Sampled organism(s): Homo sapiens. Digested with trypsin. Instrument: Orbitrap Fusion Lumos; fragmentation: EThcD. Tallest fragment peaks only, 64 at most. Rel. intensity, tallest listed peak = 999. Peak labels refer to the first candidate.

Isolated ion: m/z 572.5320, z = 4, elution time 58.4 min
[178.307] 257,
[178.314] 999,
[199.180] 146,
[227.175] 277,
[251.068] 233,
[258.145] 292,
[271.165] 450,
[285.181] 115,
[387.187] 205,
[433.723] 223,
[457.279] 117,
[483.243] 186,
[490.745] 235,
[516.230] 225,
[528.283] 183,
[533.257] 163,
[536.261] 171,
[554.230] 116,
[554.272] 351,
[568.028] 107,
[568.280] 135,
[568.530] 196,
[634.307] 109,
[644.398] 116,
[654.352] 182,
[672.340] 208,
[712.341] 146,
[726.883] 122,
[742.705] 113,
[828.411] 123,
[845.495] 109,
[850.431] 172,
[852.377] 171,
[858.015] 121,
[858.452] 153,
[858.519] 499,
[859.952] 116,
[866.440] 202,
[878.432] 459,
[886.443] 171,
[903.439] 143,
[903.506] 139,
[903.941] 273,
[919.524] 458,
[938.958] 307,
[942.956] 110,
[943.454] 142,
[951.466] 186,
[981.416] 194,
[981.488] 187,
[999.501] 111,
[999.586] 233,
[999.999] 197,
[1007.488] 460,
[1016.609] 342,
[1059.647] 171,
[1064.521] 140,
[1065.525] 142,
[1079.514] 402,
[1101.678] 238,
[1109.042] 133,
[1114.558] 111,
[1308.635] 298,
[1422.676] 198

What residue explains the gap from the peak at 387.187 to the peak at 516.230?
Gap: 129.043 | Match: glutamate (E) | Residue mass: 129.043

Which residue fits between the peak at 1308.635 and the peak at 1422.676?
The interval measures 114.041 and matches asparagine (N), residue mass 114.043.

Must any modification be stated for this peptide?
Yes. The peptide carries the following: oxidation on M8.

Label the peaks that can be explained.
b4 at 387.19; z8^2 at 433.72; z5 at 483.24; z9^2 at 490.75; b5 at 516.23; c5 at 533.26; p-H2O^4 at 568.03; p-NH3^4 at 568.28; p-NH3^4 13C at 568.53; c6 at 634.31; z12^2 at 654.35; y13^2 at 726.88; c8 at 852.38; z8 at 866.44; z16^2 at 878.43; y16^2 at 886.44; c16^2 at 903.44; c16^2 13C at 903.94; c17^2 at 938.96; z17^2 at 942.96; z17^2 13C at 943.45; c9 at 981.42; z9+H at 981.49; z18^2 at 999.50; z18^2 13C at 1000.00; c20^2 at 1079.51; c12 at 1308.64; c13 at 1422.68

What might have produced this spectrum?
#1 GSELETAM[+15.9949]ETLINVFHAHSGK | 99%